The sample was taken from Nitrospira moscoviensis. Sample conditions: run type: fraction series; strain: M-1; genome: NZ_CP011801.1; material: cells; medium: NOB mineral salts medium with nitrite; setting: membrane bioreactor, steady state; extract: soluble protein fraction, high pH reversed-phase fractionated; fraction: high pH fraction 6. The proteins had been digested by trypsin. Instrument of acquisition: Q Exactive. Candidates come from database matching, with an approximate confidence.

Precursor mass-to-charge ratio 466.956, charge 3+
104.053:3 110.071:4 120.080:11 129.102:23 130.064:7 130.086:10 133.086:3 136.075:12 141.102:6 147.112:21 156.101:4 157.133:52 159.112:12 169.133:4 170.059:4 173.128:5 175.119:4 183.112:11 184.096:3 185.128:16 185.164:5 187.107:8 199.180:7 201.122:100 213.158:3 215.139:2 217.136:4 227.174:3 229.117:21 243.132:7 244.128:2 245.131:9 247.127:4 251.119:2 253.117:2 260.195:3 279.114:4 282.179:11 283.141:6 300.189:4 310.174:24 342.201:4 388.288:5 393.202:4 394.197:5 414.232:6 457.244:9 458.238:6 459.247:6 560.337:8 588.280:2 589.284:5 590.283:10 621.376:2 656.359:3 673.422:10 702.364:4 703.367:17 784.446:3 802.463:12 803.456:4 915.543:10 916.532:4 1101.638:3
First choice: ALLSVIELGDKLK
Confidence: almost certain
Chemical formula: C64H115N15O19
Calculated mass: 1397.8494 Da
Share of listed intensity explained: 34%
Cleavages seen: 9 of 12
Species: Nitrospira moscoviensis
Observed mass: 1397.846 Da
Annotated peaks: y1 147.11, y2 260.20, y3 388.29, y5 560.34, y6 673.42, y7 802.46, y8 915.54, y10 1101.64, b2 185.13, y1-H2O 129.10, y1-NH3 130.09, y7-H2O 784.45, a2 157.13, int LSV-H2O 282.18, int LSV 300.19, int VIE 342.20, int LGDK 414.23